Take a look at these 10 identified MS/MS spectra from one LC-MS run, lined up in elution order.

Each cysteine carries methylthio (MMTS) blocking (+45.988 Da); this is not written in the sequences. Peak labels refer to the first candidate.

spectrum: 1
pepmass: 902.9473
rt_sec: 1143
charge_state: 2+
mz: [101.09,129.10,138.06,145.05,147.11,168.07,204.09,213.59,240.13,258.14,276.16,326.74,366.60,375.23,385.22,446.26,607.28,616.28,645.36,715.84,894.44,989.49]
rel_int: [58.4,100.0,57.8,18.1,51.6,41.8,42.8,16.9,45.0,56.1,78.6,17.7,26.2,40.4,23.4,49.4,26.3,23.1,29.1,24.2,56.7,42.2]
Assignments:
y1+ +K	147.11
y2+ +E	276.16
y3+ +V	375.23
y4+ +A	446.26
y6+ +AQ	645.36
y9+ +TEN	989.49
b3+ +KQQ	385.22
y1-H2O+	129.10
y2-H2O+	258.14
b2-NH3+	240.13
b11-NH3++	607.28
Peptide: KQQTSNQTENAQAVEK picked at isotope +1
ID confidence: very likely, 90%
Modified residues: none
Explained intensity: 59%

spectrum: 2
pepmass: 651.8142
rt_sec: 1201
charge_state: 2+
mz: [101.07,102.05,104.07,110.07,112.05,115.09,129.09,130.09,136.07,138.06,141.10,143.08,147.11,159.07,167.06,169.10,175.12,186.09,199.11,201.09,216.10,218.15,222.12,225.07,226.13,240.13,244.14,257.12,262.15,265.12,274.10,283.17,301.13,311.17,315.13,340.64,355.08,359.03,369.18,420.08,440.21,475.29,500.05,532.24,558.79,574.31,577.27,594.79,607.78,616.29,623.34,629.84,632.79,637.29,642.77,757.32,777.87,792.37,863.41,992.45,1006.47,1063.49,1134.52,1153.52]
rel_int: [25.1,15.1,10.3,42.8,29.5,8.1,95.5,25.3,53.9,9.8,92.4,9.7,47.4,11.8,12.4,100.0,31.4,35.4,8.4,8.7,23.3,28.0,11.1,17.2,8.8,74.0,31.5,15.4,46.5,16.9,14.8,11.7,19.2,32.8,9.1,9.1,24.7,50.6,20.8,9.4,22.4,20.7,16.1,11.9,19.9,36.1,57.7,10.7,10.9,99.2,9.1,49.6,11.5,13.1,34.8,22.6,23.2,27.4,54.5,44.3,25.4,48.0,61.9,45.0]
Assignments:
y1+ +K	147.11
y2+ +A	218.15
y4+ +KE	475.29
y7+ +SDD	792.37
y8+ +A	863.41
y9+ +E	992.45
y10+ +A	1063.49
y10++	532.24
y11+ +A	1134.52
y12++ +P	616.29
b2+ +AP	169.10
b3+ +A	240.13
b4+ +A	311.17
b5+ +E	440.21
y12-NH3++	607.78
b3-H2O+	222.12
a4+	283.17
internal ASD	274.10
internal PAAE	369.18
imm. E	102.05
Peptide: APAAEASDDKEAK
ID confidence: near certain, 99%
Modified residues: none
Explained intensity: 39%
Cleavage: one end was not made by the enzyme

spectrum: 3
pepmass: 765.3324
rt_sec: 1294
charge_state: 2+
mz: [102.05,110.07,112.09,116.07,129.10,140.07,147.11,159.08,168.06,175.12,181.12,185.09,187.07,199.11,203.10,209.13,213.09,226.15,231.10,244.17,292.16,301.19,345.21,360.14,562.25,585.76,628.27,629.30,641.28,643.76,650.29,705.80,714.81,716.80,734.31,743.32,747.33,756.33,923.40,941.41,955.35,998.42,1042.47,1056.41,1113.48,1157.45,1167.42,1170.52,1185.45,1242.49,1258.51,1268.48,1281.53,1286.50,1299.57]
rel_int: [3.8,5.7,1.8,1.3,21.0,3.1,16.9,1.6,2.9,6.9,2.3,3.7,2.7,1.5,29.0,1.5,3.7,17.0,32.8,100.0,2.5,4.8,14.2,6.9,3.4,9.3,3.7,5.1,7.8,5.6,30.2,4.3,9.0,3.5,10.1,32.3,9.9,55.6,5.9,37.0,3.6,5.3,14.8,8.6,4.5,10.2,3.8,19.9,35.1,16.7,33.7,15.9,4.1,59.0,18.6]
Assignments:
y1+ +K	147.11
y2+ +P	244.17
y3+ +T	345.21
y9+	941.41
y10+ +T	1042.47
y12+ +GA	1170.52
y12++	585.76
y13+ +E	1299.57
y13++	650.29
y14++ +E	714.81
b2+ +TE	231.10
b3+ +E	360.14
b12+	1185.45
b13+ +T	1286.50
y2-H2O+	226.15
y9-H2O+	923.40
y13-H2O++	641.28
y14-H2O++	705.80
b2-H2O+	213.09
b13-H2O+	1268.48
a2+	203.10
a12+	1157.45
a13+	1258.51
prec-H2O++	756.33
internal EG-CO	159.08
internal PS	185.09
internal EG	187.07
internal TP	199.11
Peptide: TEEGATPSSSSETPK with a sodium ion in place of a proton (+21.982 Da); the site is not settled
ID confidence: very likely, 90%

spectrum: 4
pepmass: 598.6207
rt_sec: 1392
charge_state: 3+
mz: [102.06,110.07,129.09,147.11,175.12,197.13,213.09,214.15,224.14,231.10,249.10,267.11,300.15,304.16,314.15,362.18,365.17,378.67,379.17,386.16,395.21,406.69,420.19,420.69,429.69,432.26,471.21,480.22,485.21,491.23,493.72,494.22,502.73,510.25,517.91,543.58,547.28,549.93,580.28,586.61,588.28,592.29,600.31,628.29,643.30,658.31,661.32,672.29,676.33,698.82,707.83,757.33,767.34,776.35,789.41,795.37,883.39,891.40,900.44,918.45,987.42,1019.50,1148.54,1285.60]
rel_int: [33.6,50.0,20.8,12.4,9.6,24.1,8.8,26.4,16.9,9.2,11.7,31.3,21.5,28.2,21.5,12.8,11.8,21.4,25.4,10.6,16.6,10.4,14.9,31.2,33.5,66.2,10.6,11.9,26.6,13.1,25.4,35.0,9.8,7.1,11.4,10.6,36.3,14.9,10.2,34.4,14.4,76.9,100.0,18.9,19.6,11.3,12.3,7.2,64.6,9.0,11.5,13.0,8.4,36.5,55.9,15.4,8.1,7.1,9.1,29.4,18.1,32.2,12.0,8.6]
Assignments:
y1+ +K	147.11
y3+ +ER	432.26
y4+ +D	547.28
y5+ +E	676.33
y6+ +L	789.41
y6++	395.21
y7+ +E	918.45
y8+ +T	1019.50
y8++	510.25
y9+ +E	1148.54
y10+ +H	1285.60
y10++	643.30
y11++ +E	707.83
y12++ +H	776.35
y12+++	517.91
b8++	502.73
y5-H2O+	658.31
y7-H2O+	900.44
y11-H2O++	698.82
y12-H2O++	767.34
b2-H2O+	224.14
b3-NH3+	362.18
b4-NH3+	491.23
b5-NH3+	628.29
b5-H2O++	314.15
b6-NH3+	757.33
b6-H2O++	378.67
b7-NH3++	429.69
b8-NH3+	987.42
b8-H2O++	493.72
b8-NH3++	494.22
b11-H2O++	672.29
a2+	214.15
prec-H2O+++	592.29
internal ET-H2O	213.09
internal ET	231.10
internal HE	267.11
imm. E	102.06
imm. H	110.07
b6-H2O++ isotope	379.17
Peptide: QLHEHETELEDERK picked at isotope +1
ID confidence: near certain, 99%
Modified residues: none
Explained intensity: 67%

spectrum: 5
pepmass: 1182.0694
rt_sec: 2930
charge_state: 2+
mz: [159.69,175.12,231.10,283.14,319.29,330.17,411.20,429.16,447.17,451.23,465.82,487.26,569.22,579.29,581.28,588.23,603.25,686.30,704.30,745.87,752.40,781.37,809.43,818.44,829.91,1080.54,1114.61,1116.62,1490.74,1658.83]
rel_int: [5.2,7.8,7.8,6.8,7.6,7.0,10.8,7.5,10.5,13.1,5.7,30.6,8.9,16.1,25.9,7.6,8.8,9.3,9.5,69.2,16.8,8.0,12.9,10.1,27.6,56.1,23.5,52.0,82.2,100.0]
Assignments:
y1+ +R	175.12
y4+ +PQS	487.26
y7+ +PPA	752.40
y8+ +G	809.43
y11+ +PSS	1080.54
y15+	1490.74
y15++	745.87
y17+ +PA	1658.83
y17++	829.91
b4+	447.17
b7+ +VSA	704.30
b4-H2O+	429.16
b7-H2O+	686.30
internal TE	231.10
internal PGQ	283.14
internal TEV	330.17
internal PGQQ	411.20
internal PAPGQ	451.23
internal PAPGQQ	579.29
Peptide: TDTEVSAPAPGQQPSSGPPAPQSR picked at isotope +1
ID confidence: very likely, 90%
Modified residues: none
Explained intensity: 75%

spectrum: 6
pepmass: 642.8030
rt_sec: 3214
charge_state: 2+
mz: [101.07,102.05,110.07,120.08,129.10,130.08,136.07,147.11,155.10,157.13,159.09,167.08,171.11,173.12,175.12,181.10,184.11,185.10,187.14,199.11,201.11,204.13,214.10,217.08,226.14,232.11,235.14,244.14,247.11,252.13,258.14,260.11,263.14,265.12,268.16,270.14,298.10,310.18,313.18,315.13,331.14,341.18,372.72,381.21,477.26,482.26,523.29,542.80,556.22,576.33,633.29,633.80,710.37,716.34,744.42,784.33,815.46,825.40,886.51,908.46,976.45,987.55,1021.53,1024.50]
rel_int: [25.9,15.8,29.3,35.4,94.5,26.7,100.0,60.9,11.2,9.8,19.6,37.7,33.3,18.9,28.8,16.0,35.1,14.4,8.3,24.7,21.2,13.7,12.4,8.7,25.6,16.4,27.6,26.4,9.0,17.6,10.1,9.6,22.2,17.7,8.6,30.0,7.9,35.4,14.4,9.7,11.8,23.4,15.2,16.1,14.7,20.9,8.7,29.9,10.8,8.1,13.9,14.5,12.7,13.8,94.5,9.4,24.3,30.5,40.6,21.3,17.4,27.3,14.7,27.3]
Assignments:
y1+ +K	147.11
y2+ +Y	310.18
y3+ +A	381.21
y4+ +T	482.26
y6+ +LD	710.37
y7+ +D	825.40
y9+ +AQ	1024.50
b2+ +QM	260.11
b3+ +A	331.14
y1-NH3+	130.08
b5-H2O+	556.22
b7-H2O+	784.33
a1+	101.07
a2+	232.11
prec-H2O++	633.29
internal AQD	315.13
imm. Y	136.07
prec-H2O++ isotope	633.80
Peptide: QMAQDLDTAYK picked at isotope +1
ID confidence: near certain, 99%
Modified residues: none
Explained intensity: 30%

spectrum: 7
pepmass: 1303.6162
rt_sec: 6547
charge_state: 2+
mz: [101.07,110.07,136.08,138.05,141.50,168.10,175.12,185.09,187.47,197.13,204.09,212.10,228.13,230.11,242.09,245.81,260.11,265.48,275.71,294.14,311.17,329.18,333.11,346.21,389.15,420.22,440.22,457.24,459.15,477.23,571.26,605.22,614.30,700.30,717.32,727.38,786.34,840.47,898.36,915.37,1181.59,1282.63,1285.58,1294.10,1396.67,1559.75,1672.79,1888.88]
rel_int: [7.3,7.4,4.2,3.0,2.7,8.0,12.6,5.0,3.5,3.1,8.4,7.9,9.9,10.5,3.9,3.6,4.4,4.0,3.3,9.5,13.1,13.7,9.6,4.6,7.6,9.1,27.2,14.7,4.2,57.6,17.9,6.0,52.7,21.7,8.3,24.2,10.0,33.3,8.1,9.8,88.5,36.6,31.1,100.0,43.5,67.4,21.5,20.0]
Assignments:
y1+ +R	175.12
y4+ +SGT	420.22
y5+ +G	477.23
y6+ +H	614.30
y7+ +I	727.38
y8+ +I	840.47
y11+ +PED	1181.59
y12+ +T	1282.63
y13+ +N	1396.67
y14+ +Y	1559.75
y17+ +SEI	1888.88
b2+ +QT	230.11
b3+ +V	329.18
b4+ +Q	457.24
b6+ +ME	717.32
b2-H2O+	212.10
b3-H2O+	311.17
b4-NH3+	440.22
b5-NH3+	571.26
b6-NH3+	700.30
b7-H2O+	786.34
b8-H2O+	915.37
a1+	101.07
prec-H2O++	1294.10
internal VQ	228.13
internal QM	260.11
internal QME	389.15
imm. H	110.07
imm. Y	136.08
Peptide: QTVQMESEIYNTPEDIIHGSGTR picked at isotope +1
ID confidence: near certain, 99%
Modified residues: none
Explained intensity: 84%

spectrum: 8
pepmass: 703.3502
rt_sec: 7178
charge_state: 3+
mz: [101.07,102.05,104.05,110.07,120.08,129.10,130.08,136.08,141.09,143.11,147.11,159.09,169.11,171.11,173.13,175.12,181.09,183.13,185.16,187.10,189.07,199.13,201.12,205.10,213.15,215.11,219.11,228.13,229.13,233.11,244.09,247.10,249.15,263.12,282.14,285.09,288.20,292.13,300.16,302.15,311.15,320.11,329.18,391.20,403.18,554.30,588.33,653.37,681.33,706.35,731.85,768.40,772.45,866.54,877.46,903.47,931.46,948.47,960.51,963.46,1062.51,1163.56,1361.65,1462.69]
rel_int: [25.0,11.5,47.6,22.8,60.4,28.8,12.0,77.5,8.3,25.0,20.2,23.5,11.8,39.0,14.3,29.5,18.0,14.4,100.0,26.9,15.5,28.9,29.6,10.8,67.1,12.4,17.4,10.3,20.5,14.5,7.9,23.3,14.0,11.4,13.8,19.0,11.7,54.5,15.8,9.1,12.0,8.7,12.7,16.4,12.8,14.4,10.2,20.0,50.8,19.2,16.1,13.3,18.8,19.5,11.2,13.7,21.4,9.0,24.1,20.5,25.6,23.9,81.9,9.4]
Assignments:
y1+ +R	175.12
y2+ +L	288.20
y4+ +HE	554.30
y5+ +V	653.37
y6+ +D	768.40
y7+ +Y	931.46
y8+ +M	1062.51
y9+ +T	1163.56
y11+ +PT	1361.65
y11++	681.33
y12+ +T	1462.69
y12++	731.85
internal TPT-H2O	282.14
internal TPT	300.16
internal IGM	302.15
internal GMM	320.11
imm. M	104.05
imm. H	110.07
imm. Y	136.08
Peptide: VIIGMMTPTTMYDVHELR picked at isotope +1
ID confidence: near certain, 99%
Modified residues: none
Explained intensity: 34%

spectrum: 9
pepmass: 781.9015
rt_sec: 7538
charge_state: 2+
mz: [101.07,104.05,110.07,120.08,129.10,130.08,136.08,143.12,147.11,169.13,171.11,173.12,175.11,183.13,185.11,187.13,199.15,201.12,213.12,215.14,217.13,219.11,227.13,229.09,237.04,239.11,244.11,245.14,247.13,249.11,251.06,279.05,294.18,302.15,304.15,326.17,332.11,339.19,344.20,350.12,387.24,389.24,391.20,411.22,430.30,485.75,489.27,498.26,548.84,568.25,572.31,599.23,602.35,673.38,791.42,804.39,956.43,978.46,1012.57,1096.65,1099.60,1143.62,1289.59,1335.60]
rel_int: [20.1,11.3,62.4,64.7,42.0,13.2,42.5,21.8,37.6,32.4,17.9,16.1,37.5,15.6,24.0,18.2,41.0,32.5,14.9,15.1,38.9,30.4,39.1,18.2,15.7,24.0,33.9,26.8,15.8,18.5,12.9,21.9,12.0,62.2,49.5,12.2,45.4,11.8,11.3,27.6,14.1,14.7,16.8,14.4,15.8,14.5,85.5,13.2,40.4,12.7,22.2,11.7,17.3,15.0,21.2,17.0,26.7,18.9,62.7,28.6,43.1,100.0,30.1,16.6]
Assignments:
y1+ +K	147.11
y5+	489.27
y6+ +L	602.35
y7+ +A	673.38
y10+ +PEL	1012.57
y11+ +S	1099.60
b2+ +CS	237.04
b3+ +I	350.12
y1-H2O+	129.10
b3-H2O+	332.11
Peptide: CSILSPELALPTGSK picked at isotope +1
ID confidence: near certain, 99%
Modified residues: only the fixed ones
Explained intensity: 22%

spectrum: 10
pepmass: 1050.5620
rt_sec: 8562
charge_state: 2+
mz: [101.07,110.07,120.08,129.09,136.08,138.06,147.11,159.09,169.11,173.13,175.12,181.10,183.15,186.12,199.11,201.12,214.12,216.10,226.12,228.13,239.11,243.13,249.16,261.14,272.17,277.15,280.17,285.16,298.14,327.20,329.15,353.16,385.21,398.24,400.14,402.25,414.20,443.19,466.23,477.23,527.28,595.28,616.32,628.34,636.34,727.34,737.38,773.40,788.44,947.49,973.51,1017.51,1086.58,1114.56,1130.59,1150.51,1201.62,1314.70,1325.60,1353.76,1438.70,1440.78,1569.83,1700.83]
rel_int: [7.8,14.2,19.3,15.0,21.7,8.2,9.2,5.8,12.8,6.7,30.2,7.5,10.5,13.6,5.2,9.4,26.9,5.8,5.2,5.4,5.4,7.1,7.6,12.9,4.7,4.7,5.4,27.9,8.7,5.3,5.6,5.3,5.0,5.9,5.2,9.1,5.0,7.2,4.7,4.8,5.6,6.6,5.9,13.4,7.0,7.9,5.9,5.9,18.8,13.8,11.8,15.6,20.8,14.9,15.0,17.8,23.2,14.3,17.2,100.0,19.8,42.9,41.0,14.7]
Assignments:
y1+ +R	175.12
y4+ +GIG	402.25
y8+	788.44
y10+ +AN	973.51
y11+ +I	1086.58
y14+ +PGI	1353.76
y15+ +S	1440.78
b3+ +AAA	214.12
b4+ +A	285.16
b5+ +I	398.24
b6+ +E	527.28
b8-H2O+	727.34
a3+	186.12
internal GIG	228.13
internal IE	243.13
internal AAAI	327.20
internal AAIE	385.21
imm. F	120.08
Peptide: AAAAIEMSPGIIANPFAAGIGR picked at isotope +2
ID confidence: near certain, 99%
Modified residues: none
Explained intensity: 43%

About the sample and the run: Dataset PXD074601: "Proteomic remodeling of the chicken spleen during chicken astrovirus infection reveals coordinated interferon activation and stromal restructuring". The sample originates from Gallus gallus. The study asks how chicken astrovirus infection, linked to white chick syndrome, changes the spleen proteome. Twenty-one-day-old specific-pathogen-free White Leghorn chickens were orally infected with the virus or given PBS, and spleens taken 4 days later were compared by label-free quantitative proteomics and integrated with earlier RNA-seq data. Experimental condition: strain: specific-pathogen-free White Leghorn; material: spleen; time: 4 days post-infection. The proteins underwent trypsin digestion. The instrument in this experiment was Q Exactive.